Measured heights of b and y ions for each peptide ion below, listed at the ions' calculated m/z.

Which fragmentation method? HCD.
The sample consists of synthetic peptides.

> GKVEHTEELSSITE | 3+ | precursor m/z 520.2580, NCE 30
148.060,100 (y1+)
186.124,7 (b2+)
249.108,84 (y2+)
285.192,1 (b3+)
326.674,1 (b6++)
391.196,2 (b7++)
414.235,2 (b4+)
455.717,8 (b8++)
512.259,22 (b9++)
551.294,5 (b5+)
555.775,14 (b10++)
573.270,2 (y10++)
599.291,25 (b11++)
652.341,3 (b6+)
655.833,7 (b12++)
706.357,6 (b13++)
781.384,2 (b7+)
910.427,5 (b8+)
1023.511,5 (b9+)
1110.543,3 (b10+)
1197.575,8 (b11+)

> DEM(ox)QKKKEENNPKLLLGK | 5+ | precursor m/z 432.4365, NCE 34
147.113,36 (y1+)
159.113,6 (y3++)
204.134,100 (y2+)
245.077,10 (b2+)
256.850,2 (y7+++)
317.218,59 (y3+)
336.244,1 (y6++)
384.771,19 (y7++)
392.112,3 (b3+)
430.302,21 (y4+)
441.792,1 (y8++)
452.731,1 (b7++)
461.605,1 (y12+++)
464.214,2 (b11+++)
504.303,2 (y13+++)
543.386,22 (y5+)
547.002,2 (y14+++)
563.335,2 (y10++)
576.958,7 (b14+++)
581.774,3 (b9++)
614.652,2 (b15+++)
627.856,4 (y11++)
638.796,8 (b10++)
671.481,5 (y6+)
695.817,18 (b11++)
744.343,7 (b12++)
768.534,3 (y7+)
808.391,6 (b13++)

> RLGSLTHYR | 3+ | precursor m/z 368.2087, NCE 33
175.119,53 (y1+)
238.124,39 (y3++)
270.192,5 (b2+)
288.648,8 (y4++)
327.214,17 (b3+)
338.182,84 (y2+)
414.246,100 (b4+)
475.241,71 (y3+)
527.330,30 (b5+)
576.289,43 (y4+)
628.378,8 (b6+)
689.373,2 (y5+)
776.405,2 (y6+)
833.426,3 (y7+)

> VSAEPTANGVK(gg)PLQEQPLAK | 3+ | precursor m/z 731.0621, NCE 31
147.113,5 (y1+)
187.108,25 (b2+)
218.150,10 (y2+)
258.145,9 (b3+)
331.234,2 (y3+)
387.187,20 (b4+)
428.287,40 (y4+)
512.295,24 (y9++)
556.345,8 (y5+)
585.288,2 (b6+)
633.364,19 (y10++)
656.325,2 (b7+)
685.388,15 (y6+)
689.870,2 (b13++)
711.409,3 (y12++)
768.431,5 (y13++)
770.368,1 (b8+)
803.949,7 (y14++)
813.446,17 (y7+)
827.389,4 (b9+)
854.473,5 (y15++)
882.450,1 (b16++)
902.999,90 (y16++)
926.531,7 (y8+)
967.521,4 (y17++)
1003.039,6 (y18++)
1023.583,100 (y9+)
1046.555,5 (y19++)
1168.596,3 (b11+)
1265.721,19 (y10+)
1364.790,2 (y11+)
1378.733,3 (b13+)
1421.811,6 (y12+)
1535.854,3 (y13+)
1606.891,1 (y14+)

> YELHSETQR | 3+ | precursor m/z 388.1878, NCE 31
175.119,20 (y1+)
293.113,5 (b2+)
303.178,9 (y2+)
379.183,59 (y6++)
404.225,27 (y3+)
435.725,6 (y7++)
500.246,7 (y8++)
533.268,30 (y4+)
620.300,100 (y5+)
630.288,10 (b5+)
757.359,19 (y6+)

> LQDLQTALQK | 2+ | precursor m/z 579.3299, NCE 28
147.113,6 (y1+)
242.150,43 (b2+)
275.171,7 (y2+)
357.177,23 (b3+)
388.255,7 (y3+)
459.293,7 (y4+)
470.261,4 (b4+)
522.788,12 (y9++)
560.340,18 (y5+)
598.320,2 (b5+)
688.399,18 (y6+)
770.404,2 (b7+)
801.483,16 (y7+)
883.488,1 (b8+)
916.510,100 (y8+)
1044.568,6 (y9+)

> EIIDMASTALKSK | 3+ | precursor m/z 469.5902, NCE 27
147.113,4 (y1+)
234.145,6 (y2+)
243.134,9 (b2+)
324.208,3 (y6++)
362.240,6 (y3+)
367.724,7 (y7++)
403.243,19 (y8++)
468.763,39 (y9++)
475.324,7 (y4+)
526.276,100 (y10++)
546.361,11 (y5+)
582.818,51 (y11++)
639.360,2 (y12++)
647.409,12 (y6+)
734.441,30 (y7+)
805.478,30 (y8+)
936.518,6 (y9+)
1051.545,7 (y10+)

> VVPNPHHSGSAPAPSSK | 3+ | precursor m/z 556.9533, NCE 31
199.144,13 (b2+)
234.145,2 (y2+)
293.663,4 (y6++)
418.230,12 (y4+)
513.254,6 (y11++)
581.784,9 (y12++)
586.320,12 (y6+)
630.310,52 (y13++)
657.357,2 (y7+)
687.331,7 (y14++)
735.858,100 (y15++)
744.389,1 (y8+)
785.392,1 (y16++)
801.410,4 (y9+)
888.442,8 (y10+)
1025.501,9 (y11+)
1259.613,2 (y13+)

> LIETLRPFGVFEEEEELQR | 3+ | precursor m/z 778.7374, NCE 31
175.119,8 (y1+)
227.175,18 (b2+)
303.178,7 (y2+)
356.218,2 (b3+)
416.262,9 (y3+)
457.266,2 (b4+)
545.304,11 (y4+)
563.835,2 (b10++)
674.347,16 (y5+)
726.451,8 (b6+)
803.389,18 (y6+)
804.881,2 (y13++)
882.931,7 (y14++)
932.432,21 (y7+)
939.473,6 (y15++)
970.572,1 (b8+)
989.997,23 (y16++)
1027.594,8 (b9+)
1054.518,100 (y17++)
1061.475,15 (y8+)
1111.060,9 (y18++)
1126.662,17 (b10+)
1208.543,9 (y9+)
1273.730,4 (b11+)
1307.611,1 (y10+)
1364.633,1 (y11+)
1402.773,2 (b12+)
1608.754,3 (y13+)

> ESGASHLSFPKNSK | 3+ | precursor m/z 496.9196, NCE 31
147.113,10 (y1+)
217.082,5 (b2+)
234.145,7 (y2+)
287.171,35 (y5++)
348.188,20 (y3+)
360.706,6 (y6++)
404.222,5 (y7++)
460.764,13 (y8++)
476.283,13 (y4+)
529.293,33 (y9++)
572.809,43 (y10++)
573.336,100 (y5+)
608.328,14 (y11++)
636.838,56 (y12++)
671.823,8 (b13++)
680.354,24 (y13++)
720.404,12 (y6+)
807.436,32 (y7+)
920.520,17 (y8+)
1057.579,2 (y9+)

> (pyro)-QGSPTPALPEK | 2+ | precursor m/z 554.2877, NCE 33
147.113,26 (y1+)
256.093,2 (b3+)
276.155,5 (y2+)
327.695,11 (y6++)
353.146,5 (b4+)
373.208,100 (y3+)
378.219,1 (y7++)
426.745,3 (y8++)
454.193,19 (b5+)
486.292,14 (y4+)
557.329,7 (y5+)
622.283,6 (b7+)
654.382,94 (y6+)
735.367,2 (b8+)
755.430,7 (y7+)
852.483,3 (y8+)

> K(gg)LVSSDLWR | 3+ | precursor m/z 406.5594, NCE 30
175.119,32 (y1+)
237.645,4 (y3++)
356.229,50 (b2+)
361.198,84 (y2+)
455.298,40 (b3+)
474.282,67 (y3+)
542.330,6 (b4+)
589.309,49 (y4+)
629.362,4 (b5+)
676.341,42 (y5+)
744.389,10 (b6+)
763.373,100 (y6+)
862.442,5 (y7+)
975.526,1 (y8+)

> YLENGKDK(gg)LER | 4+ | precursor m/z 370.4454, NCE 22
175.119,15 (y1+)
277.155,35 (b2+)
304.162,35 (y2+)
330.195,6 (y4++)
387.709,12 (y5++)
406.197,6 (b3+)
410.695,4 (b7++)
417.246,23 (y3+)
439.237,45 (y10+++)
451.756,27 (y6++)
480.267,50 (y7++)
537.289,100 (y8++)
601.810,65 (y9++)

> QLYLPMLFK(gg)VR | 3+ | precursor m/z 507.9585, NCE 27
175.119,10 (y1+)
242.150,6 (b2+)
274.187,14 (y2+)
332.200,28 (y4++)
388.742,14 (y5++)
405.213,9 (b3+)
502.789,72 (y7++)
516.325,49 (y3+)
518.297,24 (b4+)
559.331,12 (y8++)
615.350,14 (b5+)
663.394,100 (y4+)
746.391,24 (b6+)
776.478,52 (y5+)
907.518,12 (y6+)
1004.571,11 (y7+)